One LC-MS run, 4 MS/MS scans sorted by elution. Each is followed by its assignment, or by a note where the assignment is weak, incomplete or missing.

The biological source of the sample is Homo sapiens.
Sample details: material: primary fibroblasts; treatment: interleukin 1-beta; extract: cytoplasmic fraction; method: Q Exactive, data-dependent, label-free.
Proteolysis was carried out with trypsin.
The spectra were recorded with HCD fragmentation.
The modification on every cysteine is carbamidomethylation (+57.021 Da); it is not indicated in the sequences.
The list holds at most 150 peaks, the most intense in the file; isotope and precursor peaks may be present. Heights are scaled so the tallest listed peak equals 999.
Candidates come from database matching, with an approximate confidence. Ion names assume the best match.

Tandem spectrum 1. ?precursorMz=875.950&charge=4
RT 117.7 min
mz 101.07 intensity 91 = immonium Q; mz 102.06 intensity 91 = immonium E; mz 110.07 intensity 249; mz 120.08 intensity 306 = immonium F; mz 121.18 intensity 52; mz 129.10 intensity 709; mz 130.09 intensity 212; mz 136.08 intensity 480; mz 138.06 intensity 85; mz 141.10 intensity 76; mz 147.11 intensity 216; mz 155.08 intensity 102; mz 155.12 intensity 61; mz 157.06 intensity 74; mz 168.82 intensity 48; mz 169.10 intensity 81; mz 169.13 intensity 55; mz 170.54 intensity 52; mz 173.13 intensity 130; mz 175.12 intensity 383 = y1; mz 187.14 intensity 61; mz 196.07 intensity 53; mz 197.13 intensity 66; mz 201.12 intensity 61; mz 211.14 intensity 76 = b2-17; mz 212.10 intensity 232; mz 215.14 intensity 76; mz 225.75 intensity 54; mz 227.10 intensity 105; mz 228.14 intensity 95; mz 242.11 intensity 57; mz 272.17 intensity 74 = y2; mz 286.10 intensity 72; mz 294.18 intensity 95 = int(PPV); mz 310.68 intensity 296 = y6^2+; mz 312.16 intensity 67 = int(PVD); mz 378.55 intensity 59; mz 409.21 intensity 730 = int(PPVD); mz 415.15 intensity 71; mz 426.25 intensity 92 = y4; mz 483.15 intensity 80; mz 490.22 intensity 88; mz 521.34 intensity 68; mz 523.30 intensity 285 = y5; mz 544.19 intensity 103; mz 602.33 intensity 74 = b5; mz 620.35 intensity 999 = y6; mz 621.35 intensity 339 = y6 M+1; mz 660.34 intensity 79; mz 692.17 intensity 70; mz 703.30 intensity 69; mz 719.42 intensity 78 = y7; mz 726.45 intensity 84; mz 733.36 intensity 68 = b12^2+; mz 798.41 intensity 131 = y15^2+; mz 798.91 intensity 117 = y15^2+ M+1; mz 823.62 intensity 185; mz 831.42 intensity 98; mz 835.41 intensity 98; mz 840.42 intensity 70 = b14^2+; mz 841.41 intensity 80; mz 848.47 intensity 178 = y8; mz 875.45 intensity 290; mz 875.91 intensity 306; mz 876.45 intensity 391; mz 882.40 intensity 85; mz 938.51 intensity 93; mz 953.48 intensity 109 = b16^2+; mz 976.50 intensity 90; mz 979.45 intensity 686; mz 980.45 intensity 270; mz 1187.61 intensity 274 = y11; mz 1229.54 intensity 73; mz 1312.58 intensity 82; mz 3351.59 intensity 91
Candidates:
1) KVNM[Oxidation]ISREQFDTLTPEPPVDPNQEVPPGPPR (confidence 90%)

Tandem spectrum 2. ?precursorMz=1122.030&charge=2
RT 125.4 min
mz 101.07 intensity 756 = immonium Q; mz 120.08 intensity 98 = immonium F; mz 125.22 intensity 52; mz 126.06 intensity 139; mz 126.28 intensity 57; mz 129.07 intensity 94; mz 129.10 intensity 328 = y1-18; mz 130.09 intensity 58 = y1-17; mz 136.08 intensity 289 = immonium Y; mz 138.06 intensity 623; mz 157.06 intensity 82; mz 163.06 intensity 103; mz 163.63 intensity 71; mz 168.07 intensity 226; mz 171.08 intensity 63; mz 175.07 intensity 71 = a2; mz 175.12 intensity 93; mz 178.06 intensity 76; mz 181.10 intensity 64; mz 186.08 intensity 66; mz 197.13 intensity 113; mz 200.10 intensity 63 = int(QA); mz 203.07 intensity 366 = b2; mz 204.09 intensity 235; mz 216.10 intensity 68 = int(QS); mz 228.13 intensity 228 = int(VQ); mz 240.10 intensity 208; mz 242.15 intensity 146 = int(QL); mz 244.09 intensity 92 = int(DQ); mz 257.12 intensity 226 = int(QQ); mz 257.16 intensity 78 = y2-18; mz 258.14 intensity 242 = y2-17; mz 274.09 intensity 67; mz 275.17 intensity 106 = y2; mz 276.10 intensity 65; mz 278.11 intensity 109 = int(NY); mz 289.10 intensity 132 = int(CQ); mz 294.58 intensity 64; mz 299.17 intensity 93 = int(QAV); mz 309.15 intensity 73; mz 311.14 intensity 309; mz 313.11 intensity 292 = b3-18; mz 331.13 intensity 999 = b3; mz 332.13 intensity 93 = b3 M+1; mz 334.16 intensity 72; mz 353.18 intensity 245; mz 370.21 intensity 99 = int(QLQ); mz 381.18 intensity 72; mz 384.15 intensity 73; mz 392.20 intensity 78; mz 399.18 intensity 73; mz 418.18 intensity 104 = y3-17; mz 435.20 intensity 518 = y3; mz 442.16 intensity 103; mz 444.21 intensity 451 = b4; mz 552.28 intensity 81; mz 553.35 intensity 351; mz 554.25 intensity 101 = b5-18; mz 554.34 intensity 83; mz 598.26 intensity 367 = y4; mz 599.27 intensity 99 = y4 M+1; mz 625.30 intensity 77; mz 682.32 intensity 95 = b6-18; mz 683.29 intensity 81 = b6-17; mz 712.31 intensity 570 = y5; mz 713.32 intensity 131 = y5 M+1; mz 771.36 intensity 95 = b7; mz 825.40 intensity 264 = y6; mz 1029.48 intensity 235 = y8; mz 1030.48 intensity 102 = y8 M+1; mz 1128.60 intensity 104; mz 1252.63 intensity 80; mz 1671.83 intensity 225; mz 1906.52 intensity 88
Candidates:
1) SDQLQQAVQSQGFINYCQK picked at isotope +1 (confidence 80%)
2) SDQLQQAVQ[Deamidated]SQGFINYCQK (confidence 5%)
3) SDQLQQAVQSQ[Deamidated]GFINYCQK (confidence 5%)

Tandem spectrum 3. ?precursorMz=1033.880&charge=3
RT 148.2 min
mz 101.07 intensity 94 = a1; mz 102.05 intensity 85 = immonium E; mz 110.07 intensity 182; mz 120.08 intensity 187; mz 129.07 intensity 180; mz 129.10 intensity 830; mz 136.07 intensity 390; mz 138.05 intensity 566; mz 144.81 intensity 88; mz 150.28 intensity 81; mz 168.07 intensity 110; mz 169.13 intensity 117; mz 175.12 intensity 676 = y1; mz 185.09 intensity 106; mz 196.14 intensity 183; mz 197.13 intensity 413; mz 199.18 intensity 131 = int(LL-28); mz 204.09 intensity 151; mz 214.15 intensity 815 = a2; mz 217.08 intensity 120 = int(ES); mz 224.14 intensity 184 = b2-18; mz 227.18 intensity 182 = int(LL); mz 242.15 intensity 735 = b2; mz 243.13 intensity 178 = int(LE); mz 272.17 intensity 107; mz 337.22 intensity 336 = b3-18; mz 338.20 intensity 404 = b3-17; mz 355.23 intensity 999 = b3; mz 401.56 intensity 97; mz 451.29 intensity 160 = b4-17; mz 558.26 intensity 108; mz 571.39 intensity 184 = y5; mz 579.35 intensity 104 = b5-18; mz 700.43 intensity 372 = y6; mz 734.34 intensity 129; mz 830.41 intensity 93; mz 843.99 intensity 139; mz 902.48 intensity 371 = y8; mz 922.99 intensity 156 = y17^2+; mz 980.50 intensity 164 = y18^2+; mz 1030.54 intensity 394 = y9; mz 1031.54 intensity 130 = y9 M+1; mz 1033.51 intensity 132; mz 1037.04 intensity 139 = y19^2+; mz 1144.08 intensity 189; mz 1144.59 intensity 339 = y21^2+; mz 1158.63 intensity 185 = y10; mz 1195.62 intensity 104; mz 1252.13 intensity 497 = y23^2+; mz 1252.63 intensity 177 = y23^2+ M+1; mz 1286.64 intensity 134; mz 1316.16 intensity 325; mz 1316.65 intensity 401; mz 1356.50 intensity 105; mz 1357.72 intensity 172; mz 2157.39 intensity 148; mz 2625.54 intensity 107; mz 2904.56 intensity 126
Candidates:
1) QLLLESQSQLDAAKSEAQ[Deamidated]KQSDELALVR (confidence 85%)
2) something unlisted (confidence 15%)

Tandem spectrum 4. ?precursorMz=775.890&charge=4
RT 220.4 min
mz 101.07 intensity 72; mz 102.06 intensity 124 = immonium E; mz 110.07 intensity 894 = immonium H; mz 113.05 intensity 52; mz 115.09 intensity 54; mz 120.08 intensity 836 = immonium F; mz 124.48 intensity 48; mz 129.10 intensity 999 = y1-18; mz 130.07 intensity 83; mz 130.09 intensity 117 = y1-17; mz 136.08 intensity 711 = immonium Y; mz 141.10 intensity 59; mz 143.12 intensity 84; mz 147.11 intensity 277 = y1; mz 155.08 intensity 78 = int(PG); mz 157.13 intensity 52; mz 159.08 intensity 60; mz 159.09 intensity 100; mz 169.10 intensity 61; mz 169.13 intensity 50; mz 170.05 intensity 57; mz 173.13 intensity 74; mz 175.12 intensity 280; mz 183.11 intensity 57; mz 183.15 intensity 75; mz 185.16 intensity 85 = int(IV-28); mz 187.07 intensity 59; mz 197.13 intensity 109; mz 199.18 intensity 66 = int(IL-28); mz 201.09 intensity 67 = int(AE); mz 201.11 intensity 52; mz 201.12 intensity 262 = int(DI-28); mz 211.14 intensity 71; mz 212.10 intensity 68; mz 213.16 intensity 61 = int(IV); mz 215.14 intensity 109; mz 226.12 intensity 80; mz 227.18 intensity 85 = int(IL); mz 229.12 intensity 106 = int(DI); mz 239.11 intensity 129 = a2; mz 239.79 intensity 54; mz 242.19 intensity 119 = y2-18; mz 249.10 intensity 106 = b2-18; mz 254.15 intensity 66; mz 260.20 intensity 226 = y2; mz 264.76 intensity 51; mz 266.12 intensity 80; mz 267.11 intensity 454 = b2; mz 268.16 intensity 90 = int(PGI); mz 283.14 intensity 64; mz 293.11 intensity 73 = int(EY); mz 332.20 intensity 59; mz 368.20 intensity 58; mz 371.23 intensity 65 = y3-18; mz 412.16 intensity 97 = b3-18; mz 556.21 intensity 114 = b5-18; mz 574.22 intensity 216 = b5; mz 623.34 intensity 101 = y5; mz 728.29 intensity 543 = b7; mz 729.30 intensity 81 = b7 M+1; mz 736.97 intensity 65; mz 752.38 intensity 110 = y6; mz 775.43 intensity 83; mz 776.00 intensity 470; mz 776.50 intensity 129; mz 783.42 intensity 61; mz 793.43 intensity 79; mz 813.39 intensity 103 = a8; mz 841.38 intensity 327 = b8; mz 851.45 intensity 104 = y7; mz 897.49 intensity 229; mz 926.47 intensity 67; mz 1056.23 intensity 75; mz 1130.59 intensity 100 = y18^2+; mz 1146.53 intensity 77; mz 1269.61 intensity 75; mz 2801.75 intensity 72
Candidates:
1) HEYGSPGILEFFHHQ[Deamidated]LKDIVEYAELK (confidence 75%)
2) HEYGSPGILEFFHHQLKDIVEYAELK picked at isotope +1 (confidence 15%)
The 1 Da shift has two readings: isotope or deamidation.